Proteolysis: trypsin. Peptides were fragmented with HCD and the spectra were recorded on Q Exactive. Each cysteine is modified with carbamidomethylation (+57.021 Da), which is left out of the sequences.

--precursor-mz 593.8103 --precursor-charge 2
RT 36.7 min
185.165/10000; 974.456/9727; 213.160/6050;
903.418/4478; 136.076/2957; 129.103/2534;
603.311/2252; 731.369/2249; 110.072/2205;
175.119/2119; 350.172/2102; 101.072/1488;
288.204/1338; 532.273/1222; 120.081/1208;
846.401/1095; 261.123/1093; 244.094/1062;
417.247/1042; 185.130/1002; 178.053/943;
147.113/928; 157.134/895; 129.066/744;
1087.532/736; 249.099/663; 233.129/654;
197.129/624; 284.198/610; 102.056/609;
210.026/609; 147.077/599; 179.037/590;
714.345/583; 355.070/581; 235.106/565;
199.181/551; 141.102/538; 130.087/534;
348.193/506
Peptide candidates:
- VLAGDQADELR | firm
Elemental formula: C49H83N15O19; Calculated monoisotopic mass: 1185.5990 Da; Explained intensity: 70%; Bonds covered: 10 of 10; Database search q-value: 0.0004; Measured neutral mass: 1185.606 Da; Order not fixed by the main ion series: none
Fragment annotation: 101.072 = imm. Q, 102.056 = imm. E, 129.066 = internal AG, 157.134 = internal LA-CO, 175.119 = y(1), 185.130 = internal LA, 185.165 = a(2), 213.160 = b(2), 244.094 = internal DQ, 284.198 = b(3), 288.204 = y(2), 417.247 = y(3), 532.273 = y(4), 603.311 = y(5), 714.345 = y(6)-NH3, 731.369 = y(6), 846.401 = y(7), 903.418 = y(8), 974.456 = y(9), 1087.532 = y(10)